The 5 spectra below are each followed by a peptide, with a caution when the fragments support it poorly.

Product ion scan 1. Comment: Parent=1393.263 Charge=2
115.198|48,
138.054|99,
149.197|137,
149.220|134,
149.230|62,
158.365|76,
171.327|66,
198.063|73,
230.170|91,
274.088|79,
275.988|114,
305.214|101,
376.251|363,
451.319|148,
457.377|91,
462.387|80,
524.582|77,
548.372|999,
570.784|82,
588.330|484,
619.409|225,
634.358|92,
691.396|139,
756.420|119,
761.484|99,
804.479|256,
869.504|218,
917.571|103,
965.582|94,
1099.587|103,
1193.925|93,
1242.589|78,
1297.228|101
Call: [TMTpro]-APDPAITESDSPGVGVAGVAAAPK[TMTpro]
Confidence: good, 90%
Modified residues: a TMTpro tag on the N-terminus and a TMTpro tag on K24
Chemical formula: C110[13C]14H203N27[15N]4O40
Taxon: Mus musculus
Order not fixed by the main ion series: P2-D3, P4-A5, T7-E8, S9-A17, G18-V19
Ion assignments:
115.198|48 = none,
138.054|99 = none,
149.197|137 = none,
149.220|134 = none,
149.230|62 = none,
158.365|76 = none,
171.327|66 = none,
198.063|73 = none,
230.170|91 = none,
274.088|79 = none,
275.988|114 = none,
305.214|101 = tag ion,
376.251|363 = b1,
451.319|148 = y1,
457.377|91 = none,
462.387|80 = none,
524.582|77 = none,
548.372|999 = y2,
570.784|82 = none,
588.330|484 = b3,
619.409|225 = y3,
634.358|92 = none,
691.396|139 = none,
756.420|119 = b5,
761.484|99 = y5,
804.479|256 = none,
869.504|218 = b6,
917.571|103 = y7,
965.582|94 = none,
1099.587|103 = b8,
1193.925|93 = none,
1242.589|78 = none,
1297.228|101 = none

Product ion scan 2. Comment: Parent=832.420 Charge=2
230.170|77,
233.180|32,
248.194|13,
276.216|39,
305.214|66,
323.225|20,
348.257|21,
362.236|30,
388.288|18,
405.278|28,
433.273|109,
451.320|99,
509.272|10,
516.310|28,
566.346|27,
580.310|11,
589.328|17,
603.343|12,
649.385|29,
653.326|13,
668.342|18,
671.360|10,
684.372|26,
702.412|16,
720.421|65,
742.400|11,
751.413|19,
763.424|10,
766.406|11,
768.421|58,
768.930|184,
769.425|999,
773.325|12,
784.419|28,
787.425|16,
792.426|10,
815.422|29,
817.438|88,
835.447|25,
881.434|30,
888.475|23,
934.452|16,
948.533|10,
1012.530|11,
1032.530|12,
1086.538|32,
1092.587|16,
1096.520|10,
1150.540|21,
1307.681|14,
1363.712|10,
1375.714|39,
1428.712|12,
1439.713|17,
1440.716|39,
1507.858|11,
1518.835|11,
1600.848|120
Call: unassigned

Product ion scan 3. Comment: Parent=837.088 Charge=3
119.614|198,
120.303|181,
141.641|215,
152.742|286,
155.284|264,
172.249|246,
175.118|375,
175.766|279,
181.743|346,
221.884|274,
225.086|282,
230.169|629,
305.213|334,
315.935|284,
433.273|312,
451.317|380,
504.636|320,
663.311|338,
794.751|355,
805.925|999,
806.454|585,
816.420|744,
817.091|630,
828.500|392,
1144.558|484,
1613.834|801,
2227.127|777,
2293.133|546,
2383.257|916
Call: none found

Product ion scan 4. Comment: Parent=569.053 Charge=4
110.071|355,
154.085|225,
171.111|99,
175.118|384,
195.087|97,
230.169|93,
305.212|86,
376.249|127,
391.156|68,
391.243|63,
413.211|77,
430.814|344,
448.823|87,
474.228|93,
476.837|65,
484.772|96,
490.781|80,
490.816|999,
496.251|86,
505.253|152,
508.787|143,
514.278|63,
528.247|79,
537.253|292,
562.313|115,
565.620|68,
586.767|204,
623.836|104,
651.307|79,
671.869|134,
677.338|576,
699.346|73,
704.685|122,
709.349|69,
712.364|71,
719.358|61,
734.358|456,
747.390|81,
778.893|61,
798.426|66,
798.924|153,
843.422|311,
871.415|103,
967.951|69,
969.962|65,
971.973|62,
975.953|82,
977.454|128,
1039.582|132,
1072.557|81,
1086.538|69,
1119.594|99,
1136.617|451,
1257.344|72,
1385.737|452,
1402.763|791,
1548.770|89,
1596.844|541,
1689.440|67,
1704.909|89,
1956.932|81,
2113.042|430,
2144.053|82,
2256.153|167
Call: not identified

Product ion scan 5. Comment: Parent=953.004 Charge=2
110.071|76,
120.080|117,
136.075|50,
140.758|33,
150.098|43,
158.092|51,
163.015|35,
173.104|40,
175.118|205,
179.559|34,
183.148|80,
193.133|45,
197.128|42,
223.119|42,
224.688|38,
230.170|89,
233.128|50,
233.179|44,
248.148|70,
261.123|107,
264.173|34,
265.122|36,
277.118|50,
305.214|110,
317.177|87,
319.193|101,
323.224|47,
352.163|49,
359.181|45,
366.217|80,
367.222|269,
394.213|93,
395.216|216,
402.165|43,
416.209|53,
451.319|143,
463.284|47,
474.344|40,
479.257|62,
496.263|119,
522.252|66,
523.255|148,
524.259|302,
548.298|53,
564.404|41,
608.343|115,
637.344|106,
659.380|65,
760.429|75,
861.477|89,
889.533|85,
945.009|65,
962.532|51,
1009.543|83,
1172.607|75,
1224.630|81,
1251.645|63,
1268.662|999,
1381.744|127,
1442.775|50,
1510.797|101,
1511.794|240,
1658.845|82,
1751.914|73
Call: unknown

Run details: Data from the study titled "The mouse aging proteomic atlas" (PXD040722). The sample under study is from Mus musculus. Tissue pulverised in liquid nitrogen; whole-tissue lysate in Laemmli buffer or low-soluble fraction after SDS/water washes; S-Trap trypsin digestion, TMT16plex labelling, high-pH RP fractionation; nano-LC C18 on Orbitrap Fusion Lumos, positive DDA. Proteolysis was carried out with trypsin. Source instrument: Orbitrap Fusion Lumos.